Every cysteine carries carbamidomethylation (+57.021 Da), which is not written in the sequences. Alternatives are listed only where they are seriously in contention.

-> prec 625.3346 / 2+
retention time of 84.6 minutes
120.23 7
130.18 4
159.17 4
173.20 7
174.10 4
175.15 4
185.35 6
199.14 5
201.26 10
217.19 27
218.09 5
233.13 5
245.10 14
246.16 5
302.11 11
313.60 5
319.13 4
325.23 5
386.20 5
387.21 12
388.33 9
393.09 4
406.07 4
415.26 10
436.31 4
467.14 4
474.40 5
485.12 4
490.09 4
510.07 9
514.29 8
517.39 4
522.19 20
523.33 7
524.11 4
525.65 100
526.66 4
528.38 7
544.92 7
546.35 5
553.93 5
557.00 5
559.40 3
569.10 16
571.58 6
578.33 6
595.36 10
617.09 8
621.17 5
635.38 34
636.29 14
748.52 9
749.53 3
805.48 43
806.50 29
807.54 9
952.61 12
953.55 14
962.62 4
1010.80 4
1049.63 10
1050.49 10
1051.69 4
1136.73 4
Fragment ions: 175.15 (y1) | 522.19 (y4) | 635.38 (y5) | 748.52 (y6) | 805.48 (y7) | 952.61 (y8) | 1049.63 (y9) | 525.65 (y9^2+) | 1136.73 (y10) | 569.10 (y10^2+) | 201.26 (b2) | 245.10 (y2-NH3) | 173.20 (a2) | 474.40 (a5) | 120.23 (imm. F) | 523.33 (y4 isotope) | 636.29 (y5 isotope) | 749.53 (y6 isotope) | 806.50 (y7 isotope)
Peptide candidates:
1. ISPFGLLEMSR (confidence 99%)
PTMs: none; Formula: C56H92N14O16S; Monoisotopic mass: 1248.6536 Da; Error: +0.8 ppm; Backbone bonds with an ion: 8 of 10; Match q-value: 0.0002; Measured neutral mass: 1248.655 Da

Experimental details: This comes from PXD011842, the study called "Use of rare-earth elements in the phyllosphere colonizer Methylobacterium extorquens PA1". The sample was sourced from Methylorubrum extorquens PA1. Sample conditions: strain: PA1; material: bacterial cells; setting: in planta (Arabidopsis thaliana phyllosphere). The protease used was trypsin. For these measurements the instrument was Orbitrap Fusion and fragmentation was done by HCD. The fragment scans are low resolution (about ±0.5 m/z).